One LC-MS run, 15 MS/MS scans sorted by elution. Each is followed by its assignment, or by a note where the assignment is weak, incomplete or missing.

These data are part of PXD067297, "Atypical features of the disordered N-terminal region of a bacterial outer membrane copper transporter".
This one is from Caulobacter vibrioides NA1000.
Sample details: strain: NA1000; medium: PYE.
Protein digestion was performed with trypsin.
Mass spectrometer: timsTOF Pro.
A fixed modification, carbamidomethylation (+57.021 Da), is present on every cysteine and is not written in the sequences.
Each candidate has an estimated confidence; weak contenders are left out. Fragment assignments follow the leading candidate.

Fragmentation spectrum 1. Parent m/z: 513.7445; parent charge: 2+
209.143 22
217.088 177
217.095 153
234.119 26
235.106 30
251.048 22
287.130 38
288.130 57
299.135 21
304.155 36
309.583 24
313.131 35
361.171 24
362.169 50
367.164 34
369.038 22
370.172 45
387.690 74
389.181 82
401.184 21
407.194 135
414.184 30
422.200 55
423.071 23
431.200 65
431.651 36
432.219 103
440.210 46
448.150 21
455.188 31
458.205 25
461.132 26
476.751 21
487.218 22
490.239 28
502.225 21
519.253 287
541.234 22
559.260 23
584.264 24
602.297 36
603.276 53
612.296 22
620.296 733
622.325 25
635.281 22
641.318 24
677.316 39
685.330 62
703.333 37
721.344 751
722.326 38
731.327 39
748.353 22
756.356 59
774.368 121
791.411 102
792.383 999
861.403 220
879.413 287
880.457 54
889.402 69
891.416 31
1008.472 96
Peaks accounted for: y3 432.22 | y4 519.25 | y5 620.30 | y6 721.34 | y6²⁺ 361.17 | y7 792.38 | y8 879.41 | y8²⁺ 440.21 | b2 235.11 | b4 407.19 | y2-NH3 287.13 | y4-NH3 502.23 | y5-H2O 602.30 | y5-NH3 603.28 | y6-H2O 703.33 | y7-H2O 774.37 | y7-H2O²⁺ 387.69 | y8-H2O 861.40 | y8-H2O²⁺ 431.20 | b2-H2O 217.10 | b3-H2O 288.13 | b4-H2O 389.18
Putative peptide: FSATTSQQ[Deamidated]R (high); else FSATTSQ[Deamidated]QR (very low)
Too few site-determining ions to place the modification firmly.
Source protein: TonB-dependent receptor (CCNA_01859, A0A0H3C8C8) | Observed mass: 1025.474 Da

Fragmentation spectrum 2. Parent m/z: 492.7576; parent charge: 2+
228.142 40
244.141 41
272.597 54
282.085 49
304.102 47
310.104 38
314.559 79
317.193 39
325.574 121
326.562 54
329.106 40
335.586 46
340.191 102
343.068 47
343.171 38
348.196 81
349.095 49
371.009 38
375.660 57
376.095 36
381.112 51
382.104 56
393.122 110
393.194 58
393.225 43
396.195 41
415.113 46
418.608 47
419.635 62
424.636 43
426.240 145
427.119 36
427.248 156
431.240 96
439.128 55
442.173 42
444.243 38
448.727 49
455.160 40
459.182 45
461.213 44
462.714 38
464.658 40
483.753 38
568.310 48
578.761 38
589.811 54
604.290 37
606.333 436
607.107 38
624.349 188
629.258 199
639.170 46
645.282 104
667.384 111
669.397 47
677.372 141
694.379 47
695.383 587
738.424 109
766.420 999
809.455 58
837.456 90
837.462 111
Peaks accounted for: b2 228.14 | b4 426.24 | b6 624.35 | b7 695.38 | b7²⁺ 348.20 | b8 766.42 | b9 837.46 | b6-H2O 606.33 | b7-H2O 677.37 | a7 667.38 | a8 738.42 | p-H2O²⁺ 483.75
Putative peptide: RAPTPTAAAE (very high)
Source protein: Exodeoxyribonuclease 7 large subunit (xseA, B8GYM1) | Observed mass: 983.501 Da

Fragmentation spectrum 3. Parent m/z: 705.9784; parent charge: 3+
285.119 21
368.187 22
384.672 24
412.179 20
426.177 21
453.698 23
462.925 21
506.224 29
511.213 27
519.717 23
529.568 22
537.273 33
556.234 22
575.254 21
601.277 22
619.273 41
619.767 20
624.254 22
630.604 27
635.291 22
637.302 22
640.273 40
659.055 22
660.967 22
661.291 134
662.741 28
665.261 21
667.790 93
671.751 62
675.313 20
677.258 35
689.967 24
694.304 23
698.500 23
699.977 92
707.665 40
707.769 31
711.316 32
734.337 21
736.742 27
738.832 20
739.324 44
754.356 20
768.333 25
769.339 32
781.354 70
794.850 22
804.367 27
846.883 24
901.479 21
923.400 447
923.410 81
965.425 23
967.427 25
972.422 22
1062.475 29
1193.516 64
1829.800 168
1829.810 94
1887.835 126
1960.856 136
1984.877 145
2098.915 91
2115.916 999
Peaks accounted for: y8 923.41 | y9²⁺ 519.72 | y11²⁺ 619.27 | y12²⁺ 667.79 | y14²⁺ 738.83 | y18 1887.84 | y19 1984.88 | b6 640.27 | b7 711.32 | b12 1193.52 | b17²⁺ 846.88 | b18 1829.81 | b19 1960.86 | y13-H2O²⁺ 694.30 | b16-H2O²⁺ 769.34 | b19-NH3²⁺ 972.42 | p-H2O³⁺ 699.98 | p 2115.92
Putative peptide: MPGPEQAAPQADPHAGHHMH (very high)
Source protein: Copper resistance protein B (CCNA_01016, A0A0H3C699) | Observed mass: 2114.913 Da

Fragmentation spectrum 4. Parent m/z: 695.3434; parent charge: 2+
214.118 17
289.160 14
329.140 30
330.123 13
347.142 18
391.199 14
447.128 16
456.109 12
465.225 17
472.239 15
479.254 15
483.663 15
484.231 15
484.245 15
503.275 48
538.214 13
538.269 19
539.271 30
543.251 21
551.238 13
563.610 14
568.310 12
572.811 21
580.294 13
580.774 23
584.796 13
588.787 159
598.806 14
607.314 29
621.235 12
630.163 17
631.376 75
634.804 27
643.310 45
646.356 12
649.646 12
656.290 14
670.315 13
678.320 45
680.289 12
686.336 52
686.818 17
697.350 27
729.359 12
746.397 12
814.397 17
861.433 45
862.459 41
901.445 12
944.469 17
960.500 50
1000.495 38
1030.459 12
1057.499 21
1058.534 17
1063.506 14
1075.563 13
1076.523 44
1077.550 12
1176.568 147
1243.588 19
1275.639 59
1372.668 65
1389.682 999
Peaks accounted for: y4 503.28 | y5 631.38 | y6 746.40 | y7 861.43 | y8 960.50 | y9²⁺ 538.27 | y10 1176.57 | y10²⁺ 588.79 | y11 1275.64 | b2 214.12 | b9 1000.50 | b11 1243.59 | y8-NH3²⁺ 472.24 | y9-H2O 1057.50 | p-H2O²⁺ 686.34 | p 1389.68
Putative peptide: NVTDVDDKINQ[Deamidated]K (high); else NVTDVDDKIN[Deamidated]QK (very low)
Too few site-determining ions to place the modification firmly.
Source protein: Cysteine--tRNA ligase (cysS, B8GZS3) | Observed mass: 1388.672 Da

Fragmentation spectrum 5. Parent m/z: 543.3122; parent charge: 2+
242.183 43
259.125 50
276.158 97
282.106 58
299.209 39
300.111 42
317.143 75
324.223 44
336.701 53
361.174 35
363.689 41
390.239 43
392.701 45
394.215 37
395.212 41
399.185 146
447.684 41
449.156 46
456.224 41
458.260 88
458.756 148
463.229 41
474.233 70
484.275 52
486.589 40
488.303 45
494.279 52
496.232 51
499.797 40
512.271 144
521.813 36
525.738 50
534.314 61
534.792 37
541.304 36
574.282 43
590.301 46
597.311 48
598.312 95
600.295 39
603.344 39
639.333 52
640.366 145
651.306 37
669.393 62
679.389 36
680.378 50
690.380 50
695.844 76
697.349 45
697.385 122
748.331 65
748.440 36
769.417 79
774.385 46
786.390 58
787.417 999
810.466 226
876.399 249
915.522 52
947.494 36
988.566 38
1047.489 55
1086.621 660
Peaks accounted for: y2 276.16 | y4 488.30 | y5 603.34 | y6 690.38 | y7 787.42 | y7²⁺ 394.22 | y8 915.52 | y8²⁺ 458.26 | b3 299.21 | b6 598.31 | b7 697.39 | b8 810.47 | y2-NH3 259.13 | y7-H2O 769.42 | b7-H2O 679.39 | a7 669.39 | p-H2O²⁺ 534.31 | p-NH3²⁺ 534.79 | int PSDV 399.19 | int PSDVL 512.27 | int PSDVLK 640.37
Putative peptide: VAKPSDVLKE (very high)
Source protein: Polyribonucleotide nucleotidyltransferase (pnp, B8GWZ0) | Observed mass: 1084.610 Da

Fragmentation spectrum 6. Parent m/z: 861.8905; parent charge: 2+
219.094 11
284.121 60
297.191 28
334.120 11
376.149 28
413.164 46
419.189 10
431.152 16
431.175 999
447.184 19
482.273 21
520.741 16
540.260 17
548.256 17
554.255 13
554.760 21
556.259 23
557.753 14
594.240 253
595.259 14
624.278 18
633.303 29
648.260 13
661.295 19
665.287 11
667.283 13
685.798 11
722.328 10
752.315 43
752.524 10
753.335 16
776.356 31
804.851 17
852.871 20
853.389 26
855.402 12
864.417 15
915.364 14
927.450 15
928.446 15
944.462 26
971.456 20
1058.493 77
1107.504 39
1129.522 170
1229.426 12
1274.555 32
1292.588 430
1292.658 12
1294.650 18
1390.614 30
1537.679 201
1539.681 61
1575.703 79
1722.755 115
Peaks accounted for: y2 219.09 | y3 334.12 | y4 431.18 | y5 594.24 | y6 665.29 | y7 752.32 | y8 915.36 | y14 1537.68 | y15²⁺ 804.85 | b5 482.27 | b9 971.46 | b10 1058.49 | b11 1129.52 | b12 1292.59 | b15 1575.70 | y4-H2O 413.16 | b10-H2O²⁺ 520.74 | b11-H2O²⁺ 556.26 | b12-H2O 1274.56 | p-H2O²⁺ 852.87 | p 1722.76 | int PAK 297.19 | int YPD 376.15 | int SAYP 419.19 | int AYPD 447.18 | int PNDYSA 648.26
Putative peptide: NAPAKPNDYSAYPDAE (high)
Source protein: Tryptophan synthase beta chain (trpB, P12290) | Observed mass: 1721.766 Da

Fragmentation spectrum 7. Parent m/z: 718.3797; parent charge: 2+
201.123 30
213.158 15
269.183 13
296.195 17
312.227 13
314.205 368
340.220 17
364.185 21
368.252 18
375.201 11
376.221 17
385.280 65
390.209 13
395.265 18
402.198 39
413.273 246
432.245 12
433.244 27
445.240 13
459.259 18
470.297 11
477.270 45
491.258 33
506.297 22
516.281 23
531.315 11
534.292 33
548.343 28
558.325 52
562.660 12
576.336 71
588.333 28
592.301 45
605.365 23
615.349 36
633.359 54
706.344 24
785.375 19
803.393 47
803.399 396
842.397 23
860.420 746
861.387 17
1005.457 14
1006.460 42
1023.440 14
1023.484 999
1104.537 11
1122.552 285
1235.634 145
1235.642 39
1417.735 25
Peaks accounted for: y3 390.21 | y4 491.26 | y5 592.30 | y6 706.34 | y7 803.40 | y7²⁺ 402.20 | y8 860.42 | y9 1023.48 | y10 1122.55 | y11 1235.63 | b2 201.12 | b3 314.21 | b4 413.27 | b5 576.34 | b6 633.36 | y9-NH3 1006.46 | y10-H2O 1104.54 | b3-H2O 296.20 | b4-H2O 395.27 | b5-H2O 558.33 | b6-H2O 615.35 | a4 385.28 | a5 548.34 | a6 605.37 | int VL 213.16 | int VLV 312.23 | int LVY 376.22 | int LVYG 433.24
Putative peptide: TVLVYGPNTTNTR (very high)
Source protein: TonB-dependent receptor (CCNA_00210, A0A0H3C4Q2) | Observed mass: 1434.745 Da

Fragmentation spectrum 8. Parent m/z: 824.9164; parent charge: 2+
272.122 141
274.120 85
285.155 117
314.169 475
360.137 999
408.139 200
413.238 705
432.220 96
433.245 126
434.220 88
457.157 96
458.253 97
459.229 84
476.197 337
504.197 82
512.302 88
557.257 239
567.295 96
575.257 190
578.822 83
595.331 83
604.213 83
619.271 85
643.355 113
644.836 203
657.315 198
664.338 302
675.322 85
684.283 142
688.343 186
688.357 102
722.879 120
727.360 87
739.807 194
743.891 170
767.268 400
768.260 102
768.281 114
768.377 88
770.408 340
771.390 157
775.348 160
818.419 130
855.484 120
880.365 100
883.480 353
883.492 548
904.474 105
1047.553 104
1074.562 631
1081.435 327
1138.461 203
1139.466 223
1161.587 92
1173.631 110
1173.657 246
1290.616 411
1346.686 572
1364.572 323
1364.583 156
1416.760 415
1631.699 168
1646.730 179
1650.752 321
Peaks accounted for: y5 476.20 | y6 575.26 | y7 688.36 | y13²⁺ 675.32 | b10 1074.56 | b11 1173.63 | b12²⁺ 644.84 | b14²⁺ 722.88 | y6-H2O 557.26 | y8-H2O 771.39 | b5-NH3 512.30 | b13-H2O²⁺ 664.34
Putative peptide: VSITKDDTTIVDGVGE (high)
Source protein: Chaperonin GroEL (groEL, B8H163) | Observed mass: 1647.818 Da

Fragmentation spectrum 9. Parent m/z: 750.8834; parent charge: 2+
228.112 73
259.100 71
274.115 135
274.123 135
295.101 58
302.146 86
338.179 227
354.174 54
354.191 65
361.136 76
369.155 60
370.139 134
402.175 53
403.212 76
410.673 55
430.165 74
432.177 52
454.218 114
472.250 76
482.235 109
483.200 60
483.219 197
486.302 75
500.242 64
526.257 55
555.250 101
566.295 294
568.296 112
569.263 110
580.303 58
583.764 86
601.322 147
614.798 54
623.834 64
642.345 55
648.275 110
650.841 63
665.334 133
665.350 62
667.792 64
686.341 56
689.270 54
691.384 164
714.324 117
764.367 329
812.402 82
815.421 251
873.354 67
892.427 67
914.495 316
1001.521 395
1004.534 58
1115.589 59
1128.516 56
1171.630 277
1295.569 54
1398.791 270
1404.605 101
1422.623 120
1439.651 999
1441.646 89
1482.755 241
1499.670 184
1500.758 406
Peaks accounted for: y4 486.30 | y5 601.32 | y7 815.42 | y8 914.50 | y9 1001.52 | y11 1171.63 | b3 259.10 | b6 500.24 | b8 686.34 | b5-H2O 369.16 | b5-NH3 370.14 | b6-H2O 482.24 | b6-NH3 483.22 | b7-H2O 569.26 | a6 472.25 | p 1500.76
Putative peptide: SNGAGLSVDVDTIPR (very high)
Source protein: TonB-dependent outer membrane receptor ChvT (chvT, A0A0H3CCA6) | Observed mass: 1499.752 Da

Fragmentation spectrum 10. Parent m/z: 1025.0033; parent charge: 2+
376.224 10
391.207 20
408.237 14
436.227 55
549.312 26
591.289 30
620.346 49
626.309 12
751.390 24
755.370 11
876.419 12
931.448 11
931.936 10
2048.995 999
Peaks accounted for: y5 591.29 | b4 436.23 | b5 549.31 | b6 620.35 | b7 751.39
Putative peptide: GIQHLAMTTDNIYDTVEK (high)
Source protein: 4-hydroxyphenylpyruvate dioxygenase (CCNA_02616, A0A0H3CB33) | Observed mass: 2047.992 Da

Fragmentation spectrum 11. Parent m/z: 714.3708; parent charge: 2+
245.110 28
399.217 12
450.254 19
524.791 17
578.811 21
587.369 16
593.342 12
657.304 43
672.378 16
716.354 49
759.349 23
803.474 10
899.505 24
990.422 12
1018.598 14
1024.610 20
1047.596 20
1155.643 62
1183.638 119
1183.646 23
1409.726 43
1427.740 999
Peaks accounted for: y2 245.11 | y5 657.30 | b6 672.38 | b8 899.51 | b8²⁺ 450.25 | b10 1183.64 | a10 1155.64 | p 1427.74
Putative peptide: TRPIFGVQFHPE (moderate)
Observed mass: 1426.727 Da

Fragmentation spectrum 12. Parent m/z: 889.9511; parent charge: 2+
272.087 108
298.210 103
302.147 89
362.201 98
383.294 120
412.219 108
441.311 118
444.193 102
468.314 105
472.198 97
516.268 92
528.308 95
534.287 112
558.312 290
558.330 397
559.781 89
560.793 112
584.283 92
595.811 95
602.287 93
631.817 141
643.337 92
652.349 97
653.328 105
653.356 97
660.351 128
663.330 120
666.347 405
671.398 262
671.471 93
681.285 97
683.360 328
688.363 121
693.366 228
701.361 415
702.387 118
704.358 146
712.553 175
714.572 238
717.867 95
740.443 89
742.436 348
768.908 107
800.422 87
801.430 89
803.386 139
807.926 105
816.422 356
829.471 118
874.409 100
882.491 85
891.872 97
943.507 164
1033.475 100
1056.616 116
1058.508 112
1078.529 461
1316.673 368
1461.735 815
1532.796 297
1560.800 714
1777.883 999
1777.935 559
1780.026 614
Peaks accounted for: y10 1078.53 | b8 701.36 | b12²⁺ 560.79 | b15 1461.74 | b16 1560.80 | b17²⁺ 816.42 | y12-NH3²⁺ 653.33 | y16-NH3²⁺ 803.39 | b8-H2O 683.36 | a16 1532.80
Putative peptide: VGSGGVMLPNHAPLMVAE (low)
Observed mass: 1777.888 Da

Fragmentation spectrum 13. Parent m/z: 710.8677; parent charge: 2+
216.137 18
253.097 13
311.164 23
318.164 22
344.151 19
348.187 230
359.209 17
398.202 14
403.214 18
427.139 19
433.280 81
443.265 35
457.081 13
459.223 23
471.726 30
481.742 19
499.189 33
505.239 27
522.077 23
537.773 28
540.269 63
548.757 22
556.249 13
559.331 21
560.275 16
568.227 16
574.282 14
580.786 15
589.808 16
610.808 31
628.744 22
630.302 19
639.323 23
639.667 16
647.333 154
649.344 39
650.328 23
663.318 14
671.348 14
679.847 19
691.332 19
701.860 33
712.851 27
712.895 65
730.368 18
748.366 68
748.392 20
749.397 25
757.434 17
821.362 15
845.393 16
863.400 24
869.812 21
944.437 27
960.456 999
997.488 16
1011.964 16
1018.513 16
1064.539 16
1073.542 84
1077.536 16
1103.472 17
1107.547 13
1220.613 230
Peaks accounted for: y3 403.21 | y5 647.33 | y6 748.39 | y7 863.40 | y8 960.46 | y9 1073.54 | y10 1220.61 | y10²⁺ 610.81 | b3 348.19 | b9 1018.51 | y5-NH3 630.30 | y6-H2O 730.37 | y7-H2O 845.39 | y8-H2O²⁺ 471.73 | b4-H2O 443.27 | p-H2O²⁺ 701.86
Putative peptide: TVFLPDTPFPMR (very high)
Source protein: Isoleucine--tRNA ligase (ileS, Q9AAA5) | Observed mass: 1419.721 Da

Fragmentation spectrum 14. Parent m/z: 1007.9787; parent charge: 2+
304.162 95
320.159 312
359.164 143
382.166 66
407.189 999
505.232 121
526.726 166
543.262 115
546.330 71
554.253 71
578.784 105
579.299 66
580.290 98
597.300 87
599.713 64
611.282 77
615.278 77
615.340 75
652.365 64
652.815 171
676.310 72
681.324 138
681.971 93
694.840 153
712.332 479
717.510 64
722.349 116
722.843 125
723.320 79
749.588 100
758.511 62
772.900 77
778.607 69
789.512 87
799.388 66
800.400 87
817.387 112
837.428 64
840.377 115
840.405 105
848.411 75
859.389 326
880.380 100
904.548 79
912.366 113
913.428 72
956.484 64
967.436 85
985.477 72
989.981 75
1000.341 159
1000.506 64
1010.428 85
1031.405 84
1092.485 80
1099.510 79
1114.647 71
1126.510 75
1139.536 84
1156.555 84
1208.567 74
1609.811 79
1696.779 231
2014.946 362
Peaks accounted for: y3 320.16 | y4 407.19 | y5 554.25 | y6 611.28 | y7 712.33 | y8 859.39 | b6 597.30 | b8 799.39 | b9 913.43 | b12 1156.56 | b6-H2O 579.30 | b7-NH3 681.32 | b10-NH3 967.44 | b12-NH3 1139.54 | p 2014.95
Putative peptide: TPANVNTTNATAFTGFSPFG (high)
Source protein: TonB-dependent outer membrane receptor (CCNA_01738, A0A0H3C848) | Observed mass: 2013.943 Da

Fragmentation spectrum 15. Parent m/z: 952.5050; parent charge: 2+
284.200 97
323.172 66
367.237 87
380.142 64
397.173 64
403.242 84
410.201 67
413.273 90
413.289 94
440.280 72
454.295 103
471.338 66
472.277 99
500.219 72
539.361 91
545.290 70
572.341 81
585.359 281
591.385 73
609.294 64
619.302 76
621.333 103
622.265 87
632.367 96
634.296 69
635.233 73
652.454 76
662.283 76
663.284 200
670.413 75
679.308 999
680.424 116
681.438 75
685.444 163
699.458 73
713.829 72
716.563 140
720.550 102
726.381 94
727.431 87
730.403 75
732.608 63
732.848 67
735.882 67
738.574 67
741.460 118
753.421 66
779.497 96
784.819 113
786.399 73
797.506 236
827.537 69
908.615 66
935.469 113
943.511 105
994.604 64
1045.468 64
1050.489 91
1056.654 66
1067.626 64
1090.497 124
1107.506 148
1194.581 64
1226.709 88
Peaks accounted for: y3 397.17 | y6 679.31 | y10 1050.49 | y11 1107.51 | b3 284.20 | b6 585.36 | b8 797.51 | y3-NH3 380.14 | y6-NH3 662.28 | y11-NH3 1090.50 | b7-H2O 680.42 | b8-H2O 779.50 | p-H2O²⁺ 943.51
Putative peptide: IIGITSIVGVTGNPGQTNY (high)
Source protein: 3-oxoacyl-[acyl-carrier-protein] reductase (CCNA_01747, A0A0H3C8Q3) | Observed mass: 1902.995 Da